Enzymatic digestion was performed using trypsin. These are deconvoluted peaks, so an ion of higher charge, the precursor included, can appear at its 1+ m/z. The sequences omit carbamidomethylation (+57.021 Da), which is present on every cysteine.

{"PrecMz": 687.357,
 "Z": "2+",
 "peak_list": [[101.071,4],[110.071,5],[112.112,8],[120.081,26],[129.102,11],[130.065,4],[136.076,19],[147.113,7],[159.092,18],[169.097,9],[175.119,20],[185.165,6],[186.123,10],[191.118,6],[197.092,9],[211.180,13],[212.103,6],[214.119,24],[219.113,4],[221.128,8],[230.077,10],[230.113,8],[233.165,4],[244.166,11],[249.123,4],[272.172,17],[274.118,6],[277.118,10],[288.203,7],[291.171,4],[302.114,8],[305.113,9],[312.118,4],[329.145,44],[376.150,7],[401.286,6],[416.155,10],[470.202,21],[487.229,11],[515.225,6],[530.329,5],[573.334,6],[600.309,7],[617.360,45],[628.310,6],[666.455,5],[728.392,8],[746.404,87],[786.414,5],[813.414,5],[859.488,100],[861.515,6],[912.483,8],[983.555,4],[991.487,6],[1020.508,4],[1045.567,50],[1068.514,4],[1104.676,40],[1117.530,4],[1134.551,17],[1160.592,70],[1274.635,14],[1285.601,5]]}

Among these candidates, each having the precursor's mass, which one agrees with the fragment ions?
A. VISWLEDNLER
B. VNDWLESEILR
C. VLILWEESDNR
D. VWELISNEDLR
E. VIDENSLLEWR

B: VNDWLESEILR.

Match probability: 0.99
Fragment ions:
  175.119 y1 +R
  288.203 y2 +L
  401.286 y3 +I
  530.329 y4 +E
  617.360 y5 +S
  746.404 y6 +E
  859.488 y7 +L
  1045.567 y8 +W
  1160.592 y9 +D
  1274.635 y10 +N
  214.119 b2 +VN
  329.145 b3 +D
  515.225 b4 +W
  628.310 b5 +L
  728.392 y6-H2O
  197.092 b2-NH3
  312.118 b3-NH3
  186.123 a2
  487.229 a4
  230.077 int(ND)
  274.118 int(DW-CO)
  302.114 int(DW)
  416.155 int(NDW)
  159.092 immonium W